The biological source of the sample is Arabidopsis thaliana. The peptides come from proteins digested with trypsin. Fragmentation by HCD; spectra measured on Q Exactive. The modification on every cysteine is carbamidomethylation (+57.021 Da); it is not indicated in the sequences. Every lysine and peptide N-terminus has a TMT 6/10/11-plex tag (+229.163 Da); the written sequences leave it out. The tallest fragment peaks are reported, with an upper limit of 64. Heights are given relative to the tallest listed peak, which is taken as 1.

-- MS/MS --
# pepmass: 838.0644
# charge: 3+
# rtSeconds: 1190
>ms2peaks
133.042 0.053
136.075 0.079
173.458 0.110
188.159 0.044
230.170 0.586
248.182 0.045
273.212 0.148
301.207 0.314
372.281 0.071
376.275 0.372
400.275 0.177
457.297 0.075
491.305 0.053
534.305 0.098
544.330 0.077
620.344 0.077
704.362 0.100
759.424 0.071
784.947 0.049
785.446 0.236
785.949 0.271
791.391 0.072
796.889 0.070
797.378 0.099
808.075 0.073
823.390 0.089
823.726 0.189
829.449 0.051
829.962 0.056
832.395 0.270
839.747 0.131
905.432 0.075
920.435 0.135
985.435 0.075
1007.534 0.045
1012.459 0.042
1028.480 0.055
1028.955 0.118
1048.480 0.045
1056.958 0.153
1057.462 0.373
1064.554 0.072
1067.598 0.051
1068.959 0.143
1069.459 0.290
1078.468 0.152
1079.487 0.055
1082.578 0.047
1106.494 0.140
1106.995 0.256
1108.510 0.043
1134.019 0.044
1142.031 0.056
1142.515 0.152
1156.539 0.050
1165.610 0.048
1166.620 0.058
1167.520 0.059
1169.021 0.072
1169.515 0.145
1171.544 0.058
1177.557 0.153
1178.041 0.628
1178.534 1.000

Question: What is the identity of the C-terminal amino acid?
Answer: K = lysine.

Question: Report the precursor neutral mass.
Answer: 2511.171 Da, obtained as 3 × (m/z − 1.00728).

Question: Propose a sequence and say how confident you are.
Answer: AVGSCSECSYTGTFREDK (0.99)

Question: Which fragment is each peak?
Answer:
376.275 y1 +K
491.305 y2 +D
620.344 y3 +E
796.889 y11++
1056.958 y16++
1106.494 y17++ +V
301.207 b1 +A
400.275 b2 +V
457.297 b3 +G
544.330 b4 +S
704.362 b5 +C
791.391 b6 +S
920.435 b7 +E
1068.959 b17++
759.424 y4-NH3
1007.534 y6-NH3
1064.554 y7-NH3
1165.610 y8-NH3
273.212 a1
372.281 a2
832.395 precursor-NH3+++
133.042 C(cam) immonium
136.075 Y immonium
230.170 tag ion
1057.462 y16++ 13C
1069.459 b17++ 13C
1106.995 y17++ 13C
1166.620 y8-NH3 13C

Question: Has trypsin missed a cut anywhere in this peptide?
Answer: 1 (after R15).

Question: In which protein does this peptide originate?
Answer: Beta-galactosidase 1 (BGAL1, Q9SCW1), residues 670 to 687; number of other genes with the same peptide: 4.

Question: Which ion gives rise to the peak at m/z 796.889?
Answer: The peak at m/z 796.889 is the ion y11++, which here means the last 11 residues (CSYTGTFREDK), charge 2+.